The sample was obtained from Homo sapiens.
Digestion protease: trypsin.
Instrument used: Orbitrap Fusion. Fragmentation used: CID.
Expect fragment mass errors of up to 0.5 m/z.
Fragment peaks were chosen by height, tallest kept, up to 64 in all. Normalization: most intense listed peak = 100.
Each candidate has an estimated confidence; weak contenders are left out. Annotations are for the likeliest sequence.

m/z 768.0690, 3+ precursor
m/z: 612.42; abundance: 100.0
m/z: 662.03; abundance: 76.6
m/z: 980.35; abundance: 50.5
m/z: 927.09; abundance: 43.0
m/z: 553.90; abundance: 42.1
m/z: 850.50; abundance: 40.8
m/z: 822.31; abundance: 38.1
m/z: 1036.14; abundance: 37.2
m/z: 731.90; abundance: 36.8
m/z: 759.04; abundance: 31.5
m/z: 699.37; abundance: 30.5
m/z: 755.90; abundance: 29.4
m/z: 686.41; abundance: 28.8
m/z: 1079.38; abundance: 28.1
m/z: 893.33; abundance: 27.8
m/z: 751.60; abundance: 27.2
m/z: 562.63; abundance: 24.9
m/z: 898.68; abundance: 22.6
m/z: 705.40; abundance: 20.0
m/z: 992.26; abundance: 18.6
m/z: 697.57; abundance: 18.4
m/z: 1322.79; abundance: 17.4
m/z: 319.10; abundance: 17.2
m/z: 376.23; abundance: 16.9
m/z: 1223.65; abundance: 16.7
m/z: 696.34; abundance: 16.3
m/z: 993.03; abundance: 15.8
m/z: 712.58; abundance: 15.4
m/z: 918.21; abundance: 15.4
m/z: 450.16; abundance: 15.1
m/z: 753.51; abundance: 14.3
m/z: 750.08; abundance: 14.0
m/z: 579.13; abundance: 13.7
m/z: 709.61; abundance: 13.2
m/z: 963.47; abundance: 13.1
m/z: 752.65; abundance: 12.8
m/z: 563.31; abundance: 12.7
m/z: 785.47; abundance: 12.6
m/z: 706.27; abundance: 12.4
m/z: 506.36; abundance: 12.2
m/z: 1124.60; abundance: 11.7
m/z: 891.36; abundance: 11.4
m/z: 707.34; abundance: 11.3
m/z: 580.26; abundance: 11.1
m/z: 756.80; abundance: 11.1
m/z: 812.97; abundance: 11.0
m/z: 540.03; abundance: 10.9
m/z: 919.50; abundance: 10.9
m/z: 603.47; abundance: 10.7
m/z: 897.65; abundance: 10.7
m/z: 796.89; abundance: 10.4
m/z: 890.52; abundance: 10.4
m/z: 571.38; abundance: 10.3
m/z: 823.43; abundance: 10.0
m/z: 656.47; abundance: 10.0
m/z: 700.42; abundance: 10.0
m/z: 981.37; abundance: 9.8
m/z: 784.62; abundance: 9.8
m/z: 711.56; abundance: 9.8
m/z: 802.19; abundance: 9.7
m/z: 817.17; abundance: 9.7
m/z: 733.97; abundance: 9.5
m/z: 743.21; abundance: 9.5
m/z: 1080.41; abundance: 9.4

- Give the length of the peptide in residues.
  19 residues in total.

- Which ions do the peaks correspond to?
  * 319.10 = y3 +SGR
* 450.16 = y4 +M
* 579.13 = y5 +E
* 822.31 = y7 +DQ
* 893.33 = y8 +A
* 980.35 = y9 +S
* 1079.38 = y10 +V
* 571.38 = b3 +[TMT6plex]-IDI
* 699.37 = b4 +Q
* 1124.60 = b8
* 1223.65 = b9 +V
* 612.42 = b9^2
* 1322.79 = b10 +V
* 662.03 = b10^2
* 705.40 = b11^2 +S
* 927.09 = b15^2
* 1036.14 = b17^2 +MS
* 603.47 = b9-H2O^2
* 731.90 = b12-H2O^2
* 700.42 = b4 iso1
* 823.43 = y7 iso1
* 981.37 = y9 iso1
* 1080.41 = y10 iso1

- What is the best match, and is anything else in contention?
  [TMT6plex]-IDIQPNTLVVSADQEMSGR - confident

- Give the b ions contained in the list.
  b3, b4, b8, b9, b10, b11, b15 and b17.